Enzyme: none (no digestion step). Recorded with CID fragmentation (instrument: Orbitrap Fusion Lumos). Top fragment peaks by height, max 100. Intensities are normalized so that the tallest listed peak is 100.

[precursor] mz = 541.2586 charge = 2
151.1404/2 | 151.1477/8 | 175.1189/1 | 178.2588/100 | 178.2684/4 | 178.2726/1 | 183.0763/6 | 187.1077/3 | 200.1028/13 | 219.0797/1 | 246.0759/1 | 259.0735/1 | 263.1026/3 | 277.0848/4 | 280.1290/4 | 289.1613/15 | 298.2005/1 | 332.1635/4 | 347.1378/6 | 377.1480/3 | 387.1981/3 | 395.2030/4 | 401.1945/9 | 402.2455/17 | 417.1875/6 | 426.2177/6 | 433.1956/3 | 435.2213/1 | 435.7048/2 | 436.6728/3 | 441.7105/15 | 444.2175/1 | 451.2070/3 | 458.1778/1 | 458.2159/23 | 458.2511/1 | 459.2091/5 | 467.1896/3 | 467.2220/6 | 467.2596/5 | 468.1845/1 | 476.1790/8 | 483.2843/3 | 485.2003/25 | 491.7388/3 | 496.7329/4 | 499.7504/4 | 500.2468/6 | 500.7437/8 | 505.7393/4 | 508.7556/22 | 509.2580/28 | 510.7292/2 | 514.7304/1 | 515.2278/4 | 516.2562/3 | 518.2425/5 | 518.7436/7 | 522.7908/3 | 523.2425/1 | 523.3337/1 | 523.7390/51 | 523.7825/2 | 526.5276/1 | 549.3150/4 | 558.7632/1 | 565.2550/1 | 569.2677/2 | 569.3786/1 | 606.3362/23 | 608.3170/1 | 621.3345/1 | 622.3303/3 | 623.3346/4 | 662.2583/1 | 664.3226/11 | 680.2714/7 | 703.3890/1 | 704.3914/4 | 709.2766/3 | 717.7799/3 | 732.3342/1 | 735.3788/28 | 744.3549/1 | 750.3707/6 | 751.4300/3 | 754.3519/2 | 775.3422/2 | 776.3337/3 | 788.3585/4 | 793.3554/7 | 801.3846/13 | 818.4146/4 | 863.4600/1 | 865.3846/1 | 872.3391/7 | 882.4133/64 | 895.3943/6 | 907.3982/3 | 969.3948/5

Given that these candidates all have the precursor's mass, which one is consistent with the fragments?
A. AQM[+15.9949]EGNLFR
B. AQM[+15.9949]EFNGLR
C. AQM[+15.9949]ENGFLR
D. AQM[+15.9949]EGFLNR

The answer is D.

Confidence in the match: 99%
Identified fragments:
- y1, 175.1189
- y2, 289.1613
- y3, 402.2455
- y4, 549.3150
- y5, 606.3362
- y6, 735.3788
- y7, 882.4133
- y7++, 441.7105
- y8++, 505.7393
- b2, 200.1028
- b3, 347.1378
- b4, 476.1790
- b6, 680.2714
- b7, 793.3554
- b8, 907.3982
- y7-CH4SO, 818.4146
- y7-NH3, 865.3846
- y7-NH3++, 433.1956
- y8-H2O++, 496.7329
- b2-NH3, 183.0763
- b6-H2O, 662.2583
- b7-H2O, 775.3422
- b7-NH3, 776.3337
- precursor-CH4SO++, 509.2580